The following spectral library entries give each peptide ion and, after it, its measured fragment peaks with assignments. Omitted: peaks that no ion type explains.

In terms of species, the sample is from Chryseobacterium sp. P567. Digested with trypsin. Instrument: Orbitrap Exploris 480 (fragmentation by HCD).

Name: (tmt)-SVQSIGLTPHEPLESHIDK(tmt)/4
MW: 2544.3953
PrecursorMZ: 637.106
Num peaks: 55
110.071 100 immonium H
143.118 8 internal IG-CO
171.113 8 internal IG
183.149 6 internal PL-CO
197.103 5 internal SH-CO
207.124 14 internal PH-CO
211.144 5 internal PL
225.098 11 internal SH
230.170 18 intact tag
235.119 81 internal PH
239.114 7 internal HE-CO
249.098 5 internal HE-H2O
267.109 23 internal HE
272.160 9 internal GLT
317.202 6 b1
340.186 6 internal EPL
364.161 27 internal PHE
371.226 17 y4(2+)
376.275 47 y1
414.742 13 y5(2+)
416.271 16 b2
478.591 14 y10(3+)
491.302 82 y2
510.942 18 y11(3+)
544.329 32 b3
564.277 6 internal PLESH
575.328 5 y8-H2O(2+)
584.332 57 y8(2+)
603.368 8 a4
604.386 68 y3
613.350 16 b4-H2O
625.358 11 b10(2+)
631.361 68 b4
639.848 26 y9-H2O(2+)
648.853 14 y9(2+)
689.880 17 b11(2+)
703.340 5 internal PHEPLE
716.451 8 a5
717.382 19 y10(2+)
726.434 5 b5-H2O
741.445 15 y4
744.445 24 b5
765.908 34 y11(2+)
801.465 87 b6
828.476 19 y5
859.468 8 b14(2+)
886.555 8 a7
893.980 10 b15-H2O(2+)
902.984 7 b15(2+)
914.549 30 b7
957.519 8 y6
997.588 7 b8-H2O
1015.597 33 b8
1167.656 52 y8
1296.699 7 y9
Conf.: 99%

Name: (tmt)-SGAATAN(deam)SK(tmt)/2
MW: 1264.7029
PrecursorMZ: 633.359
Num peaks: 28
230.170 37 intact tag
289.207 6 a1
317.203 11 b1
374.223 8 b2
376.276 12 y1
417.266 6 a3
445.261 15 b3
445.296 2 y2-H2O
463.308 100 y2
488.303 3 a4
516.297 17 b4
561.310 2 y3-NH3
578.334 24 y3
589.353 4 a5
599.335 2 b5-H2O
617.344 16 b5
624.353 16 precursor-H2O(2+)
649.372 12 y4
660.386 3 a6
670.373 2 b6-H2O
688.383 13 b6
750.420 10 y5
785.398 2 b7-H2O
803.408 72 b7
821.454 9 y6
890.440 4 b8
892.485 2 y7
949.516 8 y8
Conf.: 99%

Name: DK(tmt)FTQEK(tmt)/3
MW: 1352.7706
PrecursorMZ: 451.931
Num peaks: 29
120.081 97 immonium F
212.103 3 internal TQ-H2O
221.128 7 internal FT-CO
230.114 8 internal TQ
230.170 38 intact tag
231.113 7 internal FT-H2O
244.156 4 y2-H2O(2+)
249.123 4 internal FT
308.187 11 y3-H2O(2+)
317.192 1 y3(2+)
352.203 4 b4-H2O(2+)
359.202 1 y4-NH3(2+)
361.207 4 b4(2+)
376.276 47 y1
445.297 10 a2
456.264 2 b2-NH3
473.292 100 b2
487.308 10 y2-H2O
505.318 57 y2
592.366 16 a3
602.348 2 b3-H2O
615.366 5 y3-H2O
616.350 31 y3-NH3
620.360 35 b3
633.377 35 y3
693.414 3 a4
703.398 6 b4-H2O
721.408 5 b4
734.424 10 y4
Conf.: 98%

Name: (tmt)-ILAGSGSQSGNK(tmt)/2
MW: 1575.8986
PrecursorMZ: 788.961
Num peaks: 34
230.170 100 intact tag
315.259 32 a1
343.254 51 b1
376.275 19 y1
428.343 5 a2
456.338 41 b2
490.319 6 y2
499.379 4 a3
527.375 26 b3
547.340 11 y3
584.398 10 b4
634.370 19 y4
643.432 4 a5
671.428 10 b5
728.449 6 b6
745.408 3 y5-NH3
762.430 5 y5
779.949 16 precursor-H2O(2+)
780.448 20 precursor-NH3(2+)
815.482 7 b7
849.460 4 y6
906.481 12 y7
943.538 6 b8
993.513 10 y8
1030.572 6 b9
1032.521 3 y9-H2O
1050.535 37 y9
1087.593 3 b10
1121.571 39 y10
1201.637 7 b11
1202.631 7 b11 13C
1216.657 3 y11-H2O
1217.635 2 y11-NH3
1234.657 43 y11
Conf.: 90%

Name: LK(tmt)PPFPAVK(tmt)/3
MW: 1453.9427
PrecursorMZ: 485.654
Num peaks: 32
120.081 29 immonium F
141.102 15 internal PA-CO
167.118 5 internal PP-CO
169.097 18 internal PA
195.113 10 internal PP
217.134 20 internal PF-CO
230.170 49 intact tag
245.129 8 internal PF
268.165 3 internal PAV
284.705 4 b3(2+)
322.221 31 y4(2+)
333.231 12 b4(2+)
342.181 18 internal PPF
359.248 2 y1-NH3
376.276 38 y1
395.755 2 y5(2+)
406.766 4 b5(2+)
443.355 4 a2
454.323 7 b2-NH3
457.334 4 y2-H2O
471.349 90 b2
475.344 41 y2
492.808 22 y7(2+)
546.381 39 y3
568.401 4 b3
643.434 100 y4
671.443 2 y8(2+)
699.440 2 internal K(tmt)PPF
784.528 5 a5
790.502 9 y5
812.523 5 b5
887.554 8 y6
Conf.: 99%